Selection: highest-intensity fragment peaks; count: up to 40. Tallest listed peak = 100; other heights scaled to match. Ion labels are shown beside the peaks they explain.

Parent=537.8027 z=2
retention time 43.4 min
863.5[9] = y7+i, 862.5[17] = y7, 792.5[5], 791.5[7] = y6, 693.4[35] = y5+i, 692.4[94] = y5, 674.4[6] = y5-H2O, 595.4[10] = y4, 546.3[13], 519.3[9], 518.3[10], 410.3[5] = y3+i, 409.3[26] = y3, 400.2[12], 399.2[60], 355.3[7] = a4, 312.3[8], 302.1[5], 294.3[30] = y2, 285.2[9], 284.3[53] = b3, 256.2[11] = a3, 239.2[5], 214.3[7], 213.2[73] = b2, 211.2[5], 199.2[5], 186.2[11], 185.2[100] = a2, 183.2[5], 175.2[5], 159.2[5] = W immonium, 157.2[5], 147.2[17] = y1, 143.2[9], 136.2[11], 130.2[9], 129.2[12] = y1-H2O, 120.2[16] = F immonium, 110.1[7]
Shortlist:
1. VLAVPWDFK - 99%
Mods: none
Calculated monoisotopic mass: 1073.5910 Da
Precursor mass error: -0.1 ppm
Matched intensity: 71%
Backbone bonds with an ion: 7 of 8
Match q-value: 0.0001
Protein: Nuclear pore membrane glycoprotein 210 (LOC100577501, A0A7M7GF90)
Observed mass: 1073.591 Da
Stretches of unproven order: V1-L2

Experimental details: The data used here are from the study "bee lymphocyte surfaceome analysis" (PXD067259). Origin (species): Apis mellifera. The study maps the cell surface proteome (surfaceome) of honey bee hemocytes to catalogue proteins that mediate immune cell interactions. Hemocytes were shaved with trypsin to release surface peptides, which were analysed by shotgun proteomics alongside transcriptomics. Sample details: material: hemocytes; extract: cell-surface tryptic shaving peptides. The digesting enzyme was trypsin. The mass spectrometer used was Orbitrap Exploris 240, with HCD as the fragmentation method. MS2 resolution: low (0.5 m/z tolerance).